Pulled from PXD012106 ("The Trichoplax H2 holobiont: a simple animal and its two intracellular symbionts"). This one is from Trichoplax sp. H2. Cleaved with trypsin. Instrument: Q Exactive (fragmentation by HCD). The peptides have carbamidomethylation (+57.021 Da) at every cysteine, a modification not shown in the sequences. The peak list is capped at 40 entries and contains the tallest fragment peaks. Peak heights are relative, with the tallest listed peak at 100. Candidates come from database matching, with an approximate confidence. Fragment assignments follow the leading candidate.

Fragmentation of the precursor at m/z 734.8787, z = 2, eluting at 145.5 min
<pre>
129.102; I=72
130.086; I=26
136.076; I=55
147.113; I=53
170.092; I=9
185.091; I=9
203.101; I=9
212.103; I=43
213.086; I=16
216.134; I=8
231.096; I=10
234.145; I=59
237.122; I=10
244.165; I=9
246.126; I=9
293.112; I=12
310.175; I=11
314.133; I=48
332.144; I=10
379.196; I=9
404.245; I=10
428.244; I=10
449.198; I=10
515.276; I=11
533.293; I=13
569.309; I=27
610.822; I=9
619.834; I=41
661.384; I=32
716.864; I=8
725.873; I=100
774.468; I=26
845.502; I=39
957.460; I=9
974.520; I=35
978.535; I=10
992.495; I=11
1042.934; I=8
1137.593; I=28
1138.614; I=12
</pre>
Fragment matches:
| m/z | ion |
|---|---|
| 147.113 | y(1) +K |
| 234.145 | y(2) +S |
| 404.245 | y(4) +AV |
| 533.293 | y(5) +E |
| 661.384 | y(6) +K |
| 774.468 | y(7) +I |
| 845.502 | y(8) +A |
| 1137.593 | y(10) +YE |
| 569.309 | y(10)(2+) |
| 619.834 | y(11)(2+) +T |
| 231.096 | b(2) +ET |
| 332.144 | b(3) +T |
| 129.102 | y(1)-H2O |
| 130.086 | y(1)-NH3 |
| 216.134 | y(2)-H2O |
| 515.276 | y(5)-H2O |
| 610.822 | y(11)-H2O(2+) |
| 213.086 | b(2)-H2O |
| 314.133 | b(3)-H2O |
| 203.101 | a(2) |
| 725.873 | precursor-H2O(2+) |
| 293.112 | internal-YE |
| 136.076 | imm(Y) |
Assignment: ETTYEAIKEAVSK
Estimated confidence: 99%
Could also be: nothing close
Modified residues: none; Theoretical neutral mass: 1467.7457 Da; Mass error: -1.9 ppm; Share of listed intensity explained: 76%; Backbone bonds with an ion: 9 of 12; Source protein: Glyceraldehyde-3-phosphate dehydrogenase (TRIADDRAFT_64020, B3RZS0); Protein positions: 251-263; Observed mass: 1467.743 Da; Residues the ladder does not order: E1-T2, Y4-E5, A10-V11